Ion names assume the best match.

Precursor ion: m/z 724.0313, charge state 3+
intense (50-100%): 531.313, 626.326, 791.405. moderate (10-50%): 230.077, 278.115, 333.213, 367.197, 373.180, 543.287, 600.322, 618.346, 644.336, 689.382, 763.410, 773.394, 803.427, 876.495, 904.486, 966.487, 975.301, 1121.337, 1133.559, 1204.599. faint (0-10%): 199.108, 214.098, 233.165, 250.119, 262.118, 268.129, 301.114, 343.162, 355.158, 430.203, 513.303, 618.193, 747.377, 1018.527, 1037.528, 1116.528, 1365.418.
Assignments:
333.213	y3+ +SVK
531.313	y5+ +PT
618.346	y6+ +S
689.382	y7+ +A
803.427	y8+ +N
966.487	y9+ +Y
1037.528	y10+ +A
373.180	b3+ +RTD
430.203	b4+ +G
543.287	b5+ +L
644.336	b6+ +T
791.405	b7+ +F
904.486	b8+ +I
1018.527	b9+ +N
1133.559	b10+ +D
1204.599	b11+ +A
513.303	y5-H2O+
626.326	b6-H2O+
773.394	b7-H2O+
1116.528	b10-NH3+
763.410	a7+
876.495	a8+
199.108	internal-PT
230.077	internal-ND
250.119	internal-YN-CO
278.115	internal-YN
301.114	internal-NDA
343.162	internal-IND
Call: RTDGLTFINDAYNASPTSVK
Confidence in the match: high, 99%
Molecular formula: C94H148N26O33
Calculated monoisotopic mass: 2169.0702 Da
Explained intensity: 82%
Observed mass: 2169.072 Da
Order taken from the database: R1-D3, P16-T17, S18-K20

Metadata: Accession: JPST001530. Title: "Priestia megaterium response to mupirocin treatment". The sample derives from Priestia megaterium NBRC 15308 = ATCC 14581. Sample conditions: strain: NBRC 15308 (ATCC 14581). Proteolysis was carried out with trypsin. Acquisition instrument: Q Exactive.